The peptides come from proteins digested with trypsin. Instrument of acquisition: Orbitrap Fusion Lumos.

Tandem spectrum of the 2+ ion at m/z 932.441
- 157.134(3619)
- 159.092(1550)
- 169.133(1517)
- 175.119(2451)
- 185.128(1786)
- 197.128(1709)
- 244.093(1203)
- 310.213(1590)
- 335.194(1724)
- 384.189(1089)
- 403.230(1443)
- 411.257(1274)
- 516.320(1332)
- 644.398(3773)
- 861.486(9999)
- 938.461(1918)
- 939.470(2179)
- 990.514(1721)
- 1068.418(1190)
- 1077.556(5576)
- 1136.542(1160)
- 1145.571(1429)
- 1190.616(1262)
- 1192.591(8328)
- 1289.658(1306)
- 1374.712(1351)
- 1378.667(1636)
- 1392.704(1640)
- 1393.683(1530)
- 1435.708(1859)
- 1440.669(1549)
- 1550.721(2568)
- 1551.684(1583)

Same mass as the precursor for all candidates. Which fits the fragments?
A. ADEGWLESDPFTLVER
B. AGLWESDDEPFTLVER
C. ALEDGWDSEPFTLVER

The answer is C. Per candidate, the matched b and y ions number 5 for A, 5 for B and 11 for C.

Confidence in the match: very high
Peak annotations:
a2	157.134
imm(W)	159.092
y1	175.119
b2	185.128
y3	403.230
y4	516.320
y7	861.486
y8	990.514
y9	1077.556
y10	1192.591
y11	1378.667
y12	1435.708
y13	1550.721